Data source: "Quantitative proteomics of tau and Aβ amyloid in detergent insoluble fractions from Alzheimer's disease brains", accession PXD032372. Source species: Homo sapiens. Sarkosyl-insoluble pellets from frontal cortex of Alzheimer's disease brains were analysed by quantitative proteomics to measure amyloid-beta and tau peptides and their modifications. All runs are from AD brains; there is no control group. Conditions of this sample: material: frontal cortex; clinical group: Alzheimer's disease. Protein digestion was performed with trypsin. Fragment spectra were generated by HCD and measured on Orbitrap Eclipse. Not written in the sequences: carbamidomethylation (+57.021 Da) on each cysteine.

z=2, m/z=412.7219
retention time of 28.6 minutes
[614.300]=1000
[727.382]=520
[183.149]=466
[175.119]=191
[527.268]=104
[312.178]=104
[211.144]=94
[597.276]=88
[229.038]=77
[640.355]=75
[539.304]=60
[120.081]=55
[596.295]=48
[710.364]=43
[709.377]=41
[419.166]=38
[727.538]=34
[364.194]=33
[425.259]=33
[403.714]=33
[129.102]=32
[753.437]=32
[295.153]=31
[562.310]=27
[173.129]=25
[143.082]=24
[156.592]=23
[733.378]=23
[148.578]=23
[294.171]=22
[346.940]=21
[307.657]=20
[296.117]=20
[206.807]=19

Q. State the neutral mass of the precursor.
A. Take the m/z, subtract 1.00728, multiply what remains by 2, and you get 823.429 Da.

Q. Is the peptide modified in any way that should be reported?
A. Negative.

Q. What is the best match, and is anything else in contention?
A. PLSSQHR
Certainty: firm, 98%

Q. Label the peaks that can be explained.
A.
y1: 175.119
a2: 183.149
b2: 211.144
y2-NH3: 295.153
y5++: 307.657
y2: 312.178
y6++: 364.194
p-H2O++: 403.714
y4: 527.268
y5-H2O: 596.295
y5-NH3: 597.276
y5: 614.300
y6-H2O: 709.377
y6-NH3: 710.364
y6: 727.382

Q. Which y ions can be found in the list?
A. y1, y2, y4, y5 and y6.